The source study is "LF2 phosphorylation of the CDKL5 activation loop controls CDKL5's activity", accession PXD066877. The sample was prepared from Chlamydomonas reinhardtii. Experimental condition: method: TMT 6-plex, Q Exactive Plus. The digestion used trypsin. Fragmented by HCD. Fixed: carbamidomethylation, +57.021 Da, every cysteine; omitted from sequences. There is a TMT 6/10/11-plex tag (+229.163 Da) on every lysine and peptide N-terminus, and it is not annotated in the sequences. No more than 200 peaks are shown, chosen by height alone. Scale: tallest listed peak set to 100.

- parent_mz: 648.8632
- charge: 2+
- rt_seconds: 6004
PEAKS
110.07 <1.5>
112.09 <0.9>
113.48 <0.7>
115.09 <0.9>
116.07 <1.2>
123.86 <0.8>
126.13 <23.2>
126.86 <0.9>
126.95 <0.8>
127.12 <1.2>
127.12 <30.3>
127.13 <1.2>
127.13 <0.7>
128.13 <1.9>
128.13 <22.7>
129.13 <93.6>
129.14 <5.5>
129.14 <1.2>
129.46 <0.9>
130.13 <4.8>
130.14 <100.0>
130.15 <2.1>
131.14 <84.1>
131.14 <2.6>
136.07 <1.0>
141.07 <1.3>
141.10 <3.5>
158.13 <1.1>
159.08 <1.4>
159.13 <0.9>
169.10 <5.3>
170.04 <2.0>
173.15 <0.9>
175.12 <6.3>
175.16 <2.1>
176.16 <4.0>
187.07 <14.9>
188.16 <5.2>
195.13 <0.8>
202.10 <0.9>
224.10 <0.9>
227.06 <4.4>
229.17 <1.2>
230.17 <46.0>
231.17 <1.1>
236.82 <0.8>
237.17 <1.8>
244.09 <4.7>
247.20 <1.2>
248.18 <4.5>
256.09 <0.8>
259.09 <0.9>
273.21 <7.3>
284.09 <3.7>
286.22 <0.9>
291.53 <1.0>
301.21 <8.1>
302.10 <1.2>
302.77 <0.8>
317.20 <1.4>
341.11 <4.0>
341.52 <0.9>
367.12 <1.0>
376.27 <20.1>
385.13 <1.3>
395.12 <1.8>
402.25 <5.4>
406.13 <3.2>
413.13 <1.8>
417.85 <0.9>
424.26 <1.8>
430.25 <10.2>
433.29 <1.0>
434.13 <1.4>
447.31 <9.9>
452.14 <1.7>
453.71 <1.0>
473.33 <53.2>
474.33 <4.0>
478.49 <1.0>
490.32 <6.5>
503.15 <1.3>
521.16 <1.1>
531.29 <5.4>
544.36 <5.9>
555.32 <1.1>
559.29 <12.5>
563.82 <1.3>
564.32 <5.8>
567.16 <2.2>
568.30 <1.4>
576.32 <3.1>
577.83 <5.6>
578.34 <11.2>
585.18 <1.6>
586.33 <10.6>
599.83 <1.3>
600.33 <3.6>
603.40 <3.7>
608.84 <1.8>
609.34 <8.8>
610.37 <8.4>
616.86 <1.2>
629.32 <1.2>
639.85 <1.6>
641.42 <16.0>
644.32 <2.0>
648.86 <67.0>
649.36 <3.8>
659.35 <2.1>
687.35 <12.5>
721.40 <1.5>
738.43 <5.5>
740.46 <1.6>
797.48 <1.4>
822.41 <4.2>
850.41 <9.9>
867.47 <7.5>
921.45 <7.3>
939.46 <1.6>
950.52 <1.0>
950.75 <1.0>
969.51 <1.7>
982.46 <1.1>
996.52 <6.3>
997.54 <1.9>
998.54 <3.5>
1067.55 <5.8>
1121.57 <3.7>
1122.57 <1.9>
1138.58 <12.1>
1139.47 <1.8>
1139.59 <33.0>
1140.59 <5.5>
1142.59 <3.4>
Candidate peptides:
1. AEEQYAK	99%
Mods: only the fixed ones; Molecular formula: C52[13C]8H95N11[15N]2O18; Calculated mass: 1295.7127 Da; Mass error: -0.7 ppm; Explained intensity: 65%; Backbone bonds with an ion: 6 of 6; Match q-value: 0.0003; Order taken from the database: none
Explained peaks:
- 126.13: reporter
- 127.12: reporter
- 127.12: reporter
- 127.13: reporter
- 127.13: reporter
- 128.13: reporter
- 128.13: reporter
- 129.13: reporter
- 129.14: reporter
- 129.14: reporter
- 130.13: reporter
- 130.14: reporter
- 130.15: reporter
- 131.14: reporter
- 131.14: reporter
- 136.07: Imm-Y
- 230.17: tag ion
- 231.17: tag ion 13C
- 273.21: a1
- 301.21: b1
- 376.27: y1
- 402.25: a2
- 430.25: b2
- 447.31: y2
- 531.29: a3
- 559.29: b3
- 610.37: y3
- 639.85: precursor-H2O 2+
- 648.86: precursor 2+
- 649.36: precursor 2+ 13C
- 659.35: a4
- 687.35: b4
- 721.40: y4-NH3
- 738.43: y4
- 822.41: a5
- 850.41: b5
- 867.47: y5
- 921.45: b6
- 996.52: y6